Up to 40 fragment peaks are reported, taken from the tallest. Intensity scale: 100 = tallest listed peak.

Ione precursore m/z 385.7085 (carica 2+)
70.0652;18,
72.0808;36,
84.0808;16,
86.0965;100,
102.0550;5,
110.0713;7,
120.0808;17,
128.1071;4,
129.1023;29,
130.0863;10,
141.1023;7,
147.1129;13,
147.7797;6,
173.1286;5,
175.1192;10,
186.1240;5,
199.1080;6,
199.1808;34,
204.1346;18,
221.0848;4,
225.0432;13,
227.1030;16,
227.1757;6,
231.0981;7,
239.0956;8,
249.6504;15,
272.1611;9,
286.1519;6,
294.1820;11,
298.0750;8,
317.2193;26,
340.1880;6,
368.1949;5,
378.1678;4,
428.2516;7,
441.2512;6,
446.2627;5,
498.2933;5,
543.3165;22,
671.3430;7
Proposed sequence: [Acetyl]-ANPELGK [90%]
Modified residues: acetylation on the N-terminus; Molecular formula: C33H55N9O12; Calculated monoisotopic mass: 769.3970 Da; Share of listed intensity explained: 57%; Observed mass: 769.402 Da; Residues the ladder does not order: A1-N2
Peaks accounted for: [(147.1129, "y1"), (204.1346, "y2"), (317.2193, "y3"), (446.2627, "y4"), (543.3165, "y5"), (272.1611, "y5^2"), (129.1023, "y1-H2O"), (130.0863, "y1-NH3"), (186.1240, "y2-H2O"), (428.2516, "y4-H2O"), (199.1080, "internal-PE-CO"), (227.1030, "internal-PE"), (340.1880, "internal-PEL"), (70.0652, "imm(P)"), (84.0808, "imm(K-NH3)"), (86.0965, "imm(L/I)"), (102.0550, "imm(E)")]

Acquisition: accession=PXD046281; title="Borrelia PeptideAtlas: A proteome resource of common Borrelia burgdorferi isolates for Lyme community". This one is from Borreliella burgdorferi. Conditions of this sample: run type: fraction series; strain: B31-5A4; extract: total proteome, high pH reversed-phase fractionation; fraction: fraction 2.